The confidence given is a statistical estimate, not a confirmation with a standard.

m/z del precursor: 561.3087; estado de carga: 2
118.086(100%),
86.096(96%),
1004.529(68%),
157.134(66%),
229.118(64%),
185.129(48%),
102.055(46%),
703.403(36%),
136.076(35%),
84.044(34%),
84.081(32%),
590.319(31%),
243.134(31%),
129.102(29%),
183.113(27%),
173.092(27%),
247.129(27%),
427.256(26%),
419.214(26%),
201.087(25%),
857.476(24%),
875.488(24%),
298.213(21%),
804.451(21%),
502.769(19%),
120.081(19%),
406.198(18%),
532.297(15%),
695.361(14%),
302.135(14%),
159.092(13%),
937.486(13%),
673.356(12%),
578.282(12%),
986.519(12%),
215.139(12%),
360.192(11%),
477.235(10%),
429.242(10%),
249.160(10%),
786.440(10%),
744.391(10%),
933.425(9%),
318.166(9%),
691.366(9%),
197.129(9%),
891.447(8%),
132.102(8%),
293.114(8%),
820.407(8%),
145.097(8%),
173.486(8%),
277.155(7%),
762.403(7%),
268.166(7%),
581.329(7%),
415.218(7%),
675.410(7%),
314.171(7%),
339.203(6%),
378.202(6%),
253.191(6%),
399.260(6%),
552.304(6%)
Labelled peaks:
- imm. E-18, 84.044
- imm. L/I, 86.096
- imm. E, 102.055
- y1, 118.086
- imm. Y, 136.076
- TA-28 internal, 145.097
- a2, 157.134
- TA internal, 173.092
- b2, 185.129
- LT-18 internal, 197.129
- AE internal, 201.087
- LT internal, 215.139
- y2-18, 229.118
- LE internal, 243.134
- y2, 247.129
- YL-28 internal, 249.160
- YL internal, 277.155
- EY internal, 293.114
- b3, 298.213
- TAE internal, 302.135
- y3, 318.166
- YLT-18 internal, 360.192
- YLT internal, 378.202
- a4, 399.260
- LEY internal, 406.198
- LTAE internal, 415.218
- y4, 419.214
- b4, 427.256
- y5, 532.297
- p-18^2+, 552.304
- b5, 590.319
- a6, 675.410
- y6, 695.361
- b6, 703.403
- b7-18, 786.440
- b7, 804.451
- b8-18, 857.476
- b8, 875.488
- y8, 937.486
- b9-18, 986.519
- b9, 1004.529
Rank 1: AILEYLTAEV - 99%
Mods: none | Calculated monoisotopic mass: 1120.6016 Da | Matched intensity: 79% | Cleavages seen: 8 of 9 | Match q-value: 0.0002 | Observed mass: 1120.603 Da

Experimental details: Species: Homo sapiens. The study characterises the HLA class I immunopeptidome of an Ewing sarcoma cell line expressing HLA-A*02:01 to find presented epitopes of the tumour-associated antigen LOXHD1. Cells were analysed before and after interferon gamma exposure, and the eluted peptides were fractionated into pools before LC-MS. Sample details: run type: fraction series; strain: SK-N-MC expressing HLA-A*02:01; material: cells; health: Ewing sarcoma; treatment: interferon gamma; dose: 100 IU/mL; time: 24 h; extract: HLA class I peptides (bb7.2 immunoprecipitation); fraction: 5. The workflow contained no protease digestion step. Fragmentation: HCD; instrument: Orbitrap Fusion.